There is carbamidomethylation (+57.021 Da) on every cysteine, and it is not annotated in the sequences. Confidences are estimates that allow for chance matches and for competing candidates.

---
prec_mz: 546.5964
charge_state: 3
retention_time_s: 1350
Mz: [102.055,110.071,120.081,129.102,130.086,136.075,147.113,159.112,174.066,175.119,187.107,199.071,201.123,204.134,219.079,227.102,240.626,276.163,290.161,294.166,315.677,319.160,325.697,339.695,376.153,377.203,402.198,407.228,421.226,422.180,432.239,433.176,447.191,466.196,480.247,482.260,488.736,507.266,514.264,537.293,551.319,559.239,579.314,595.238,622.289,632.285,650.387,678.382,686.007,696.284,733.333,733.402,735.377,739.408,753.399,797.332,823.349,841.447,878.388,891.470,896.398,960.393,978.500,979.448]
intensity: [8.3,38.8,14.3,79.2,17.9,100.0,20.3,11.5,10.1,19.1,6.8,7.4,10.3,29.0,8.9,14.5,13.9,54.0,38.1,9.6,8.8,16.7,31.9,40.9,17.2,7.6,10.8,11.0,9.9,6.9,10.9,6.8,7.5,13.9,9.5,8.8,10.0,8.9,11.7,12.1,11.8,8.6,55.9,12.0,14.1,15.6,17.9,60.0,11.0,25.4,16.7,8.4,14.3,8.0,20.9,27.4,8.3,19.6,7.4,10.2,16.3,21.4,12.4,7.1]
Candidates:
1. HRWVVYTTEM[Oxidation]N[Deamidated]GK (secure, 99%)
Modifications: oxidation on M10 and deamidation on N11
Chemical formula: C72H108N20O22S
Explained intensity: 63%
Bond coverage: 11 of 12
Source protein: NADH dehydrogenase [ubiquinone] 1 alpha subcomplex subunit 12 (NDUFA12, Q9UI09)
Organism: Homo sapiens
Neutral mass: 1636.767 Da
Ions assigned: {"102.055": "E immonium", "110.071": "H immonium", "129.102": "y1-H2O", "130.086": "y1-NH3", "136.075": "Y immonium", "147.113": "y1", "187.107": "y2-NH3", "204.134": "y2", "240.626": "b3++", "290.161": "b4++", "294.166": "b2", "319.160": "y3", "339.695": "b5++", "402.198": "y4-CH4SO", "421.226": "b6++", "466.196": "y4", "480.247": "b3", "551.319": "a4", "579.314": "b4", "595.238": "y5", "632.285": "y6-CH4SO", "650.387": "a5", "678.382": "b5", "696.284": "y6", "733.333": "y7-CH4SO", "797.332": "y7", "841.447": "b6", "896.398": "y8-CH4SO", "960.393": "y8"}

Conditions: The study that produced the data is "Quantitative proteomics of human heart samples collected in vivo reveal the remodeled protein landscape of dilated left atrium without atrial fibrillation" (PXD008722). Sample from Homo sapiens. The sample: material: right atrium biopsy; clinical group: mitral valve regurgitation; fraction: 2. Proteolysis was carried out with trypsin. Mass spectrometer Q Exactive, fragmentation HCD.